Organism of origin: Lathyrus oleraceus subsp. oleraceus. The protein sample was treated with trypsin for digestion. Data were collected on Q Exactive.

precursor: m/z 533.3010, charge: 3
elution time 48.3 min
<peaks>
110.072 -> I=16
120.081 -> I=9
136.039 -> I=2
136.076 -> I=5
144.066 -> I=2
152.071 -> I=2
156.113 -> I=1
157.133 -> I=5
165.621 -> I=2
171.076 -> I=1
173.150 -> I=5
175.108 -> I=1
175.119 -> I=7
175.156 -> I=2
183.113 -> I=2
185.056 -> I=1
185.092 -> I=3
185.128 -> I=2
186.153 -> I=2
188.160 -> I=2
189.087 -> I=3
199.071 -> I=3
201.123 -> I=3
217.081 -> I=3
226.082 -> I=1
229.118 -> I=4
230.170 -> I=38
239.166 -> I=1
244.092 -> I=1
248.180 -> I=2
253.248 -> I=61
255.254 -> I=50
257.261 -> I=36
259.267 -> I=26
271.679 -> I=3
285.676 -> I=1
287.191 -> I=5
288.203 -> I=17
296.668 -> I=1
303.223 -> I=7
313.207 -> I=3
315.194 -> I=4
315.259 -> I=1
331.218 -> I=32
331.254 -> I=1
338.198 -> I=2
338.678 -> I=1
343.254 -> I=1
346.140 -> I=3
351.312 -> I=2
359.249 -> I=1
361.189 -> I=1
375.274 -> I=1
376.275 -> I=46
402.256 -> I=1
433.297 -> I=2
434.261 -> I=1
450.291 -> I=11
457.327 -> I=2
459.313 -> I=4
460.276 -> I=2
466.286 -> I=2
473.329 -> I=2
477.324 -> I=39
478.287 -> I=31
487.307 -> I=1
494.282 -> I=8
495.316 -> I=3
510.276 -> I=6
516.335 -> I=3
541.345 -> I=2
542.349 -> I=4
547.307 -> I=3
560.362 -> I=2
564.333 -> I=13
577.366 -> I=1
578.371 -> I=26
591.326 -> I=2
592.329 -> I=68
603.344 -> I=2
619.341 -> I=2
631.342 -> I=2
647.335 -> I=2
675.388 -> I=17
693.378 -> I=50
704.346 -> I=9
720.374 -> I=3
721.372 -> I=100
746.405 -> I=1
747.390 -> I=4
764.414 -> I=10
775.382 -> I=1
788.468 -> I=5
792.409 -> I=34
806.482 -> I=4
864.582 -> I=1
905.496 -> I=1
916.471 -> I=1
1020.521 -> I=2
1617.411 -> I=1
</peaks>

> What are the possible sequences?
#1 (+229.16)-TFNEALDTTK(+229.16) (prob. 99%)

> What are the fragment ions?
y1 (376.275); y2 (477.324); y2^2 (239.166); y3 (578.371); y5 (806.482); b1 (331.218); b2 (478.287); b3 (592.329); b4 (721.372); b5 (792.409); b6 (905.496); b7 (1020.521); y1-NH3 (359.249); y2-H2O (459.313); y3-H2O (560.362); y4-H2O (675.388); y4-H2O^2 (338.198); y5-H2O (788.468); b2-H2O (460.276); b4-NH3 (704.346); b5-NH3 (775.382); a1 (303.223); a2 (450.291); a3 (564.333); a4 (693.378); a5 (764.414); int AL-CO (157.133); int AL (185.128); int DT-CO (189.087); int DT-H2O (199.071); int LD-CO (201.123); int DT (217.081); int NE-H2O (226.082); int LD (229.118); int NE (244.092); immonium F (120.081); whole tag (230.170)

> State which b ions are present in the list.
b1, b2, b3, b4, b5, b6 and b7.

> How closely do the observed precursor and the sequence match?
Taking 533.2994 as the calculated m/z, the error equals +2.9 ppm.

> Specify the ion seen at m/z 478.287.
m/z 478.287 corresponds to b2, i.e. the first 2 residues (TF), charge 1+.

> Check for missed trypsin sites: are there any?
It has none.